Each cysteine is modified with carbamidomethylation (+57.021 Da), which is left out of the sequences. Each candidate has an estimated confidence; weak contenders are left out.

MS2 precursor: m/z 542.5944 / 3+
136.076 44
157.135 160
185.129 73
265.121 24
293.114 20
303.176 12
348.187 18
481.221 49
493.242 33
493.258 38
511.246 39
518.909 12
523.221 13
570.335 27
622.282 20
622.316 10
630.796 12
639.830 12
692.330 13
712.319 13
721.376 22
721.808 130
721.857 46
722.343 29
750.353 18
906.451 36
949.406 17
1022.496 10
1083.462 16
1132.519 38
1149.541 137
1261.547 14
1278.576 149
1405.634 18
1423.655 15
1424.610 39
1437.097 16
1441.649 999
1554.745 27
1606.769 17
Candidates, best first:
1. AIYEQDRQEGNFR (0.99)
Mods: none | Chemical formula: C69H104N22O24 | Theoretical neutral mass: 1624.7594 Da | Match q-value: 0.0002 | Protein's organism: Fasciola hepatica | Measured neutral mass: 1624.761 Da
Ions assigned: immonium Y at 136.076, a2 at 157.135, b2 at 185.129, internal YE-CO at 265.121, internal YE at 293.114, b3 at 348.187, y11^3+ at 481.221, y4 at 493.258, y8^2+ at 511.246, y5 at 622.282, y10-H2O^2+ at 630.796, y11-H2O^2+ at 712.319, y6 at 750.353, y7 at 906.451, y9-NH3 at 1132.519, y9 at 1149.541, y10-NH3 at 1261.547, y10 at 1278.576, y11-H2O at 1423.655, y11-NH3 at 1424.610, y11 at 1441.649, y12 at 1554.745

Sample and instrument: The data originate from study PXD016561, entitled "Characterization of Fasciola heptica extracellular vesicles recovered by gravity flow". The material is from Fasciola hepatica. Extracellular vesicles from 5 h adult worm excretory-secretory culture, concentrated by gravity flow dialysis (1000 kDa) and 0.2 µm filtered; in-solution trypsin digestion, C18 stage tip, nanoLC-ESI-MS/MS on Orbitrap Fusion, Mascot/Scaffold search. The sample: material: extracellular vesicles from excretory-secretory products; time: adult stage, 5 h culture; extract: gravity flow dialysis isolation. Peptides were produced with trypsin as the protease.